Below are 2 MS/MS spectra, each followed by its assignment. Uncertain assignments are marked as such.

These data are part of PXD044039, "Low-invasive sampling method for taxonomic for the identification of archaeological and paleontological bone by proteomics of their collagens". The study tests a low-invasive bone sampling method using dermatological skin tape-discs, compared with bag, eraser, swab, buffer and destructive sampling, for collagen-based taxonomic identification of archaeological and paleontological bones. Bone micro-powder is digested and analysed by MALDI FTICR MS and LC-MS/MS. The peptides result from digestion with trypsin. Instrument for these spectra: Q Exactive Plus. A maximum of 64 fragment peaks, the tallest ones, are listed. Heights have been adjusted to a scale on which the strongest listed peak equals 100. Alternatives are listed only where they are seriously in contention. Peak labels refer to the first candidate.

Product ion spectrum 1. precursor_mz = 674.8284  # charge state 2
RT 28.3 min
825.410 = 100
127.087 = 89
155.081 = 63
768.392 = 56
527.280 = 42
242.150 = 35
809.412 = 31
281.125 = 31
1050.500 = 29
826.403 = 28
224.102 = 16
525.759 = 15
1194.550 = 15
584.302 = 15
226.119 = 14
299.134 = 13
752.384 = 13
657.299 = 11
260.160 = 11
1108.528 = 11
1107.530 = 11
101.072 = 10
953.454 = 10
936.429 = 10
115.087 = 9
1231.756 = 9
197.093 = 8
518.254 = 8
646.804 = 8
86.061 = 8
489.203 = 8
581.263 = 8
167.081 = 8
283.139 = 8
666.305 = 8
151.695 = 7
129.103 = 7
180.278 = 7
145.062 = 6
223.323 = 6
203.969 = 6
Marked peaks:
260.160  y2 +P(+15.99)K
527.280  y5 +PP(+15.99)G
584.302  y6 +G
768.392  y8 +PS
825.410  y9 +G
953.454  y10 +Q
525.759  y11++ +P
1107.530  y12 +G
155.081  b2 +GP
299.134  b4 +SG
581.263  b7 +PQG
129.103  y1-H2O
242.150  y2-H2O
936.429  y10-NH3
224.102  b3-H2O
281.125  b4-H2O
127.087  a2
666.305  prec-NH3++
145.062  int. SG
226.119  int. PQ
283.139  int. GPQ
101.072  imm Q
1108.528  y12 13C
Peptide: GPSGPQGPSGPP(+15.99)GP(+15.99)K (70%) or other (30%)

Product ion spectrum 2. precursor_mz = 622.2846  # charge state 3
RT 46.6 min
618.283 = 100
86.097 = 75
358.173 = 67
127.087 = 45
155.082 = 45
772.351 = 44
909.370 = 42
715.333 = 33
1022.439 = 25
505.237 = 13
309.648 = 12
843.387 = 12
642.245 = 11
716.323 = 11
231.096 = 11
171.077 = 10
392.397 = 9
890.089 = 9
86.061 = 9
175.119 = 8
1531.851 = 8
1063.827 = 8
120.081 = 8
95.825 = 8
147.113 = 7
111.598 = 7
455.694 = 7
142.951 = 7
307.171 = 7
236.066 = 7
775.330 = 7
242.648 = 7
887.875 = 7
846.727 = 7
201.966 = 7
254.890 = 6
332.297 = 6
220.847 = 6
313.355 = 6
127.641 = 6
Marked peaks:
175.119  y1 +R
505.237  y5
618.283  y6 +P(+15.99)
309.648  y6++
715.333  y7 +P
358.173  y7++
772.351  y8 +G
843.387  y9 +A
155.082  b2 +GP
642.245  b7
909.370  b10 +PP(+15.99)G
127.087  a2
171.077  int. P(+15.99)G
86.097  imm L/I
Peptide: GPP(+15.99)GP(+15.99)M(+15.99)GPP(+15.99)GLAGPP(+15.99)GESGR (15%) or GP(+15.99)P(+15.99)GPM(+15.99)GPP(+15.99)GLAGPP(+15.99)GESGR (10%) or GP(+15.99)P(+15.99)GP(+15.99)MGPP(+15.99)GLAGPP(+15.99)GESGR (5%) or other (70%)
Too few site-determining ions to place the modification firmly.